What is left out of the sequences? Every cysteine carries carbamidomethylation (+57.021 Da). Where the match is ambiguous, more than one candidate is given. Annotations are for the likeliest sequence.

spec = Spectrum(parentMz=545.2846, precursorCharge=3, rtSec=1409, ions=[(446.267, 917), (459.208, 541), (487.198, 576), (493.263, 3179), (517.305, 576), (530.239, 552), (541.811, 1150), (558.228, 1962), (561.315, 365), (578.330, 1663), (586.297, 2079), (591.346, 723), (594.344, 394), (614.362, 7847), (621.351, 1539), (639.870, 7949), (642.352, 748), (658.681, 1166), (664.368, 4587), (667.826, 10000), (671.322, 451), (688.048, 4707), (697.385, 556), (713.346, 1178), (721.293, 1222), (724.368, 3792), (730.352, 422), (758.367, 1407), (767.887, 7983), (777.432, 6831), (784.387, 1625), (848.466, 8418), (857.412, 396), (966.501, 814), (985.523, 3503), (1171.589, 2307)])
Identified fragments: y4 = 446.267, y5 +A = 517.305, y6 +P = 614.362, y7 +Y = 777.432, y8 +A = 848.466, y9 +H = 985.523, y9(2+) = 493.263, y11 +GE = 1171.589, y11(2+) = 586.297, y12(2+) +Y = 667.826, y13(2+) +I = 724.368, y14(2+) +S = 767.887, b8 = 857.412, b14(2+) = 730.352
Likeliest peptide: VSIYGEHAYPATVAR
Assignment confidence: 99%
Lower-ranked matches: none close
Modifications: none; Elemental formula: C74H112N20O22; Monoisotopic mass: 1632.8260 Da; Precursor error: +3.6 ppm; Matched intensity: 62%; Cleavages seen: 11 of 14; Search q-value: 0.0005

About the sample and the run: Sample origin: Arabidopsis thaliana. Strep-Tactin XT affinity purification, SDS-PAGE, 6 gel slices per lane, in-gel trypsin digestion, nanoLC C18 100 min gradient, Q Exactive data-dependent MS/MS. Protein digestion was performed with trypsin. The mass spectrometer used for acquisition was Q Exactive.